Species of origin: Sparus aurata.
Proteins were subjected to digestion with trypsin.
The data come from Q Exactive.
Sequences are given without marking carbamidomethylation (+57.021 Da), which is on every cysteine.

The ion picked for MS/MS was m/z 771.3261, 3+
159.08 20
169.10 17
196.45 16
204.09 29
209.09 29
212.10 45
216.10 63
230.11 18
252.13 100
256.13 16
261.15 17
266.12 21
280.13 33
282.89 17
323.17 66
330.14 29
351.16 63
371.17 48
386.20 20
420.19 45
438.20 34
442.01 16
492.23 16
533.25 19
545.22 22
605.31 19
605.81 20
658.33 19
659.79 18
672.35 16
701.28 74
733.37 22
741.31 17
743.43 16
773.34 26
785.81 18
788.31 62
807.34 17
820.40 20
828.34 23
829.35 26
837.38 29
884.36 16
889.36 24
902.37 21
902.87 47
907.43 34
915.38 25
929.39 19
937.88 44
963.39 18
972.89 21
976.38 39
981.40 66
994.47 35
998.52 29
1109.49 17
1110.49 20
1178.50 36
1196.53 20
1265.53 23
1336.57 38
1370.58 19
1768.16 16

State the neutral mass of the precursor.
2310.956 Da, from (m/z − 1.00728) × 3.

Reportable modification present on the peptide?
Reportable modification: yes; cyclisation to pyroglutamate on the N-terminus.

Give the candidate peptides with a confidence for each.
(pyro)-QPAASAGDRPEDSASTSGSADHQS (confidence 0.99)

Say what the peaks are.
159.08 int(AS)
169.10 int(PA)
209.09 b(2)+
212.10 int(AAS-H2O)
216.10 y(2)-H2O+
230.11 int(AAS)
252.13 a(3)+
266.12 int(HQ)
280.13 b(3)+
323.17 a(4)+
351.16 b(4)+
371.17 y(3)+
420.19 b(5)-H2O+
438.20 b(5)+
659.79 b(14)-H2O++
701.28 y(7)+
788.31 y(8)+
807.34 y(16)-H2O++
837.38 b(9)+
889.36 y(9)+
902.37 y(18)++
937.88 y(19)++
972.89 y(20)-NH3++
981.40 y(20)++
1178.50 b(12)+
1265.53 b(13)+
1336.57 b(14)+